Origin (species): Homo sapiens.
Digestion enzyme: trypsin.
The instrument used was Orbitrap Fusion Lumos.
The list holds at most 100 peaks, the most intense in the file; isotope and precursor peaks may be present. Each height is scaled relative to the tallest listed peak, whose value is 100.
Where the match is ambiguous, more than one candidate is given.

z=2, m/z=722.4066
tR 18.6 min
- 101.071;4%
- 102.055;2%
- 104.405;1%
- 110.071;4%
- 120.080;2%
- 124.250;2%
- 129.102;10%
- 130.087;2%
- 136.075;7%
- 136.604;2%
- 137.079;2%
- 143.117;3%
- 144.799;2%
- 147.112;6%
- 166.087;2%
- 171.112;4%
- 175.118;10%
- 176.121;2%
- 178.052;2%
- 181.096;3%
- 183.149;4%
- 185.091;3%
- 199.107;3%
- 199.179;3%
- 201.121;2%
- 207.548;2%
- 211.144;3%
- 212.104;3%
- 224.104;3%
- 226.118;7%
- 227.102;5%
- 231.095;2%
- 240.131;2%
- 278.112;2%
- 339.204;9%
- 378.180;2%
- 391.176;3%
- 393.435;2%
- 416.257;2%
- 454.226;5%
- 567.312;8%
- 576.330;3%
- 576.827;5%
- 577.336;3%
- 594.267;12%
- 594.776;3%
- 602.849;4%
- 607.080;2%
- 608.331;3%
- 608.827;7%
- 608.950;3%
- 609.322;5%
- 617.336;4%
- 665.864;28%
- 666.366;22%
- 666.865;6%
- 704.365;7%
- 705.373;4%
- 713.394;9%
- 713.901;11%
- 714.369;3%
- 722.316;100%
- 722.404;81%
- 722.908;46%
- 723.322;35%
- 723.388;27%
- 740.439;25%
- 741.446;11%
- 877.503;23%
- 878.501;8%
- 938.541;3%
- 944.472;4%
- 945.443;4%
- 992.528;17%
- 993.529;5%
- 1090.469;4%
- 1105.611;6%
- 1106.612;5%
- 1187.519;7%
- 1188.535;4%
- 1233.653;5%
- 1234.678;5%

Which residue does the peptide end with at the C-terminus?
R, arginine.

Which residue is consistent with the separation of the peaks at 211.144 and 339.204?
gap=128.060; residue=glutamine (Q); residue mass=128.059

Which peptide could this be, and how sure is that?
LPQLDHPNLIQR
Chance of being right: 99%

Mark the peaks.
Q immonium at 101.071; H immonium at 110.071; y1 at 175.118; y1 M+1 at 176.121; a2 at 183.149; b2 at 211.144; internal-PN at 212.104; internal-PQ at 226.118; b3 at 339.204; y3 at 416.257; internal-PQLD at 454.226; b5 at 567.312; y10-18^2 at 608.331; y10-17^2 at 608.827; y10^2 at 617.336; y11^2 at 665.864; y11^2 M+1 at 666.366; y11^2 M+2 at 666.865; b6 at 704.365; b6 M+1 at 705.373; p-18^2 at 713.394; p-17^2 at 713.901; p^2 at 722.404; p^2 M+1 at 722.908; y6 at 740.439; y6 M+1 at 741.446; y7 at 877.503; y7 M+1 at 878.501; y8 at 992.528; y8 M+1 at 993.529; y9 at 1105.611; y9 M+1 at 1106.612; y10 at 1233.653

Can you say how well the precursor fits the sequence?
The deviation from the calculated m/z of 722.4070 is -0.5 ppm.

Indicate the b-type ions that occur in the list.
b2, b3, b5 and b6.

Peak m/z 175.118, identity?
The signal at m/z 175.118 corresponds to y1, namely the last residue (R), charge 1+.